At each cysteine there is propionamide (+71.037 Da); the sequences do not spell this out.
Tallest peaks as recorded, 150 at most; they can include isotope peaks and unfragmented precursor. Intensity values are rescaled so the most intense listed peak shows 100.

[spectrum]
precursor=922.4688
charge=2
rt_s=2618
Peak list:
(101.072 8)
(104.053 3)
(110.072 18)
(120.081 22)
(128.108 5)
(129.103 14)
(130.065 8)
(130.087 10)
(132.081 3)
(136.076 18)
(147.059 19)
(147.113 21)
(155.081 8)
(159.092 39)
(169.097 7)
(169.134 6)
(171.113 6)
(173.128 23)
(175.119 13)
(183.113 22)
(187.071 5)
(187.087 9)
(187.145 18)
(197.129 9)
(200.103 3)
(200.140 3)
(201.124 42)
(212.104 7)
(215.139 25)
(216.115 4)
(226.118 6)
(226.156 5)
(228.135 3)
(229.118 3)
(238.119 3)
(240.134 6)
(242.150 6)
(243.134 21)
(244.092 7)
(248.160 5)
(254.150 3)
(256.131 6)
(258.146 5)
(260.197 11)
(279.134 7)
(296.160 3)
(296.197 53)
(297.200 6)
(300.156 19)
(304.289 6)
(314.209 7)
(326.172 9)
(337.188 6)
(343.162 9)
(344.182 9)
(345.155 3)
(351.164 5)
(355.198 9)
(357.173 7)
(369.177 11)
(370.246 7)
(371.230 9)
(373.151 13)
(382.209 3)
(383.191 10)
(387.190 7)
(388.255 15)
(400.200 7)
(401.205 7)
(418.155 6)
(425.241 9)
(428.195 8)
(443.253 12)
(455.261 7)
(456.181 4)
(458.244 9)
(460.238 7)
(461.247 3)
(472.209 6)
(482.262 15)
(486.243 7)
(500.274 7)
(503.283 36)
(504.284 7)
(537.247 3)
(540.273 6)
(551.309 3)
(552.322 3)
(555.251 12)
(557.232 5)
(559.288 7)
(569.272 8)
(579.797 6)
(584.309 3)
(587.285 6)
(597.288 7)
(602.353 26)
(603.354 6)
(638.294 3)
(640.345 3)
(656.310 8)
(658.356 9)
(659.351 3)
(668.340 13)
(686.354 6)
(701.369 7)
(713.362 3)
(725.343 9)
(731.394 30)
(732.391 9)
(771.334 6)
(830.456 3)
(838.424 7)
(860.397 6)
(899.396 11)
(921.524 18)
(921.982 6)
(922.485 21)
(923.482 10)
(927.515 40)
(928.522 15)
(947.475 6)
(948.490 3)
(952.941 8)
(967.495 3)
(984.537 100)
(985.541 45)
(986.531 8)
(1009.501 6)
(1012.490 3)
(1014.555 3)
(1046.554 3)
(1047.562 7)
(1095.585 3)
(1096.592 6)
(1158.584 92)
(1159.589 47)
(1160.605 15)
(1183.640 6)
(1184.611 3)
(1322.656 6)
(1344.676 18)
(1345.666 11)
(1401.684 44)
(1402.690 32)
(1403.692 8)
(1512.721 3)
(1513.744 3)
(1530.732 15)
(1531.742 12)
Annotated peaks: immonium Q at 101.072, y1-H2O at 129.103, y1-NH3 at 130.087, y1 at 147.113, int GP at 155.081, immonium W at 159.092, int PV-CO at 169.134, a2 at 173.128, b2-H2O at 183.113, int EG at 187.071, int TI-CO at 187.145, int PV at 197.129, b2 at 201.124, int TI at 215.139, int VE at 229.118, int QI at 242.150, int IE at 243.134, int DQ at 244.092, int GPV at 254.150, y2 at 260.197, b3-H2O at 296.197, b3-H2O M+1 at 297.200, int IEG at 300.156, b3 at 314.209, int PVE at 326.172, int VDQ at 343.162, int TIE at 344.182, y3-H2O at 370.246, y3-NH3 at 371.230, int EGW at 373.151, int GPVE at 383.191, y3 at 388.255, int TIEG at 401.205, int GWC at 418.155, b4-H2O at 425.241, int CGPV at 428.195, b4 at 443.253, y8-H2O 2+ at 455.261, b5-H2O at 482.262, b5 at 500.274, y4 at 503.283, y4 M+1 at 504.284, y10 2+ at 579.797, y5 at 602.353, y5 M+1 at 603.354, a6 at 658.356, b6-H2O at 668.340, b6 at 686.354, y6 at 731.394, y6 M+1 at 732.391, y7 at 830.456, b7 at 860.397, y8 at 927.515, y8 M+1 at 928.522, y9 at 984.537, y9 M+1 at 985.541, y10 at 1158.584, y10 M+1 at 1159.589, y11 at 1344.676, y12 at 1401.684, y12 M+1 at 1402.690, y12 M+2 at 1403.692, y13-H2O at 1512.721, y13 at 1530.732, y13 M+1 at 1531.742
Peptide candidates: {"VTIEGWCGPVEVDQIK": 0.99}
Mods: only the fixed ones
Chemical formula: C82H130N20O26S
Matched intensity: 67%
Bond coverage: 14 of 15
Observed mass: 1842.923 Da

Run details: Proteolysis was carried out with trypsin. Which instrument? Q Exactive.